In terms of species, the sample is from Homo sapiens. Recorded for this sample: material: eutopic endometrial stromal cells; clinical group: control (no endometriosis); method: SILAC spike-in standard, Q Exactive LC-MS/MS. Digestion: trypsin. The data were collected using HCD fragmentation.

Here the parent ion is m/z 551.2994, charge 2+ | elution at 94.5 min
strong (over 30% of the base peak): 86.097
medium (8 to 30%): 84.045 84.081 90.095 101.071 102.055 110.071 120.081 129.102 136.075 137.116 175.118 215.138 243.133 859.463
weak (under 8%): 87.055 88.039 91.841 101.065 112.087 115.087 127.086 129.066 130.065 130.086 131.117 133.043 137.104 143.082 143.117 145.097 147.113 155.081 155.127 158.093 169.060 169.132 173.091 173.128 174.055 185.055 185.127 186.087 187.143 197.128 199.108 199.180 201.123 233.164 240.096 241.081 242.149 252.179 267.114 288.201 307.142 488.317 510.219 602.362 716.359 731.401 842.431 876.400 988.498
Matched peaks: 84.045 E-H2O immonium, 86.097 L/I immonium, 87.055 N immonium, 101.071 Q immonium, 102.055 E immonium, 112.087 R-NH3 immonium, 158.093 y1-NH3, 173.128 internal SI-CO, 175.118 y1, 201.123 internal SI, 215.138 a2, 243.133 b2, 288.201 y2, 488.317 y4, 602.362 y5, 731.401 y6, 842.431 y7-NH3, 859.463 y7, 988.498 y8
Rank 1: LQ(deam)QENSILR
Certainty: 0.99
Could also be: none close
Modified residues: deamidation on Q2 | Chemical formula: C46H80N14O17 | Precursor mass error: +1.5 ppm | Explained intensity: 60% | Bonds covered: 7 of 8